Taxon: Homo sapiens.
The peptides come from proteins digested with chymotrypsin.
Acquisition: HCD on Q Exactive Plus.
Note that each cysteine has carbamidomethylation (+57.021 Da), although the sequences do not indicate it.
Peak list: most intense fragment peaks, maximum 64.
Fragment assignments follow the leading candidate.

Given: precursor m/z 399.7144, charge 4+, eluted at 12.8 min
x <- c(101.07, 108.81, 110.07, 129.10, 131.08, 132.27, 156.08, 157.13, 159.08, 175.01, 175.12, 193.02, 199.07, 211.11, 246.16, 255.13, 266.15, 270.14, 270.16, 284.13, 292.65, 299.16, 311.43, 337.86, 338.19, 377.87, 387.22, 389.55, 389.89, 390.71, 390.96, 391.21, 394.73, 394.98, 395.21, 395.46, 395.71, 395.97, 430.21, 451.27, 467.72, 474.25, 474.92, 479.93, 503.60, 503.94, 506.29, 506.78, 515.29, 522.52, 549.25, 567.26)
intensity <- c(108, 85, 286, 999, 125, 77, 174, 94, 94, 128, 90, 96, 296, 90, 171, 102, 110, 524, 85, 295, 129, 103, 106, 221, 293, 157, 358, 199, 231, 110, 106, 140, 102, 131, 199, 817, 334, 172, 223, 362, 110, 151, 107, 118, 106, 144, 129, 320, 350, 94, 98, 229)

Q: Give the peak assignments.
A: 175.12 [y1 +R], 246.16 [y2 +A], 266.15 [y4++ +RE], 387.22 [y6++ +LE], 451.27 [y7++ +K], 515.29 [y8++ +Q], 389.55 [y9+++ +H], 479.93 [y11+++ +RD], 503.60 [y12+++ +A], 159.08 [b2 +SA], 430.21 [b4 +RD], 567.26 [b5 +H], 284.13 [b5++], 506.29 [y8-H2O++], 506.78 [y8-NH3++], 549.25 [b5-H2O], 131.08 [a2], 395.21 [prec-H2O++++], 395.46 [prec-NH3++++], 101.07 [immonium Q], 110.07 [immonium H], 389.89 [y9+++ M+1], 395.71 [prec-NH3++++ M+1], 503.94 [y12+++ M+1]

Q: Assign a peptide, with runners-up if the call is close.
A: SARDHQKLEREAR (99%)

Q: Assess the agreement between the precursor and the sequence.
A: The theoretical value, m/z 399.7145, yields a relative error of -0.2 ppm.

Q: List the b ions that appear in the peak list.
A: b2, b4 and b5.

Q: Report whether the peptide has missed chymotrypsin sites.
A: The peptide has 1, after L8.

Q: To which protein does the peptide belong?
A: Calcium/calmodulin-dependent protein kinase type II subunit beta (CAMK2B, Q13554), residues 51 to 63; it is shared, with other genes numbering 3.